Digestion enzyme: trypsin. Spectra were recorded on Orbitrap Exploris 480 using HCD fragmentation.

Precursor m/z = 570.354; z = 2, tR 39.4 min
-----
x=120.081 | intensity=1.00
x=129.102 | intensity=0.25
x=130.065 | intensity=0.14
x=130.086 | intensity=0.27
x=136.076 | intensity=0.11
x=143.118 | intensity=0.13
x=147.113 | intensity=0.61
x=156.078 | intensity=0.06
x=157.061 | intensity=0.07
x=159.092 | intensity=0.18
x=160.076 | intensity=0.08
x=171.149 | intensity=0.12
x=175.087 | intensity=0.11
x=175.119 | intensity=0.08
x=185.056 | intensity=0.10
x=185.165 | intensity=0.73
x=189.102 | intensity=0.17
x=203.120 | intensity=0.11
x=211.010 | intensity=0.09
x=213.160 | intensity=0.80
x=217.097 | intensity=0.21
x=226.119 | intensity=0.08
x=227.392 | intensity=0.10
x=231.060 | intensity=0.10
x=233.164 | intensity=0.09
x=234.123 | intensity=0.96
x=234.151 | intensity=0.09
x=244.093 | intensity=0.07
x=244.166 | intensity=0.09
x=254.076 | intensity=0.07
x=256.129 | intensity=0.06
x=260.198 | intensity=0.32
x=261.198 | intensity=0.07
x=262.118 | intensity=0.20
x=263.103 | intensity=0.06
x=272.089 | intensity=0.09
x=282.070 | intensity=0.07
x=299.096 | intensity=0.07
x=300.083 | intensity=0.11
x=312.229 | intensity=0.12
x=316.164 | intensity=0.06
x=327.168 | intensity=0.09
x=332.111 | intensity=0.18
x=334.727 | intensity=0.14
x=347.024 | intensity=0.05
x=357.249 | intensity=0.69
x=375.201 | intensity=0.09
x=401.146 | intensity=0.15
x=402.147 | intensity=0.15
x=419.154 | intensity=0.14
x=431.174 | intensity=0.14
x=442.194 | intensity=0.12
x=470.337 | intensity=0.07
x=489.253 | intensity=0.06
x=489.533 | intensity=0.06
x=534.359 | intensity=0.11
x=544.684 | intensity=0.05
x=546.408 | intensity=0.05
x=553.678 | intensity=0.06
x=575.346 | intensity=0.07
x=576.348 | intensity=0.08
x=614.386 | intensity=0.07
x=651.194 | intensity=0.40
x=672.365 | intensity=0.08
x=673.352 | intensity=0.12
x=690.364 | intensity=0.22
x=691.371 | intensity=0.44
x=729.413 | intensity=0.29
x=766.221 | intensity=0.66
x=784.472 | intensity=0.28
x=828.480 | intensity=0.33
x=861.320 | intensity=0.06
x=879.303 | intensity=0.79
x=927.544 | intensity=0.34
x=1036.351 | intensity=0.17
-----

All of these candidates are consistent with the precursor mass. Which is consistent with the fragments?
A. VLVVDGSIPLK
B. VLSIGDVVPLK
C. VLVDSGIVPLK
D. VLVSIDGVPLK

A, which is VLVVDGSIPLK. Compare the matched b and y ions: 10 for A, 5 for B, 7 for C and 7 for D.

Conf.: 0.99
Marked peaks:
129.10 y1-H2O
130.09 y1-NH3
147.11 y1
185.17 a2
213.16 b2
260.20 y2
312.23 b3
357.25 y3
470.34 y4
614.39 y6
729.41 y7
828.48 y8
927.54 y9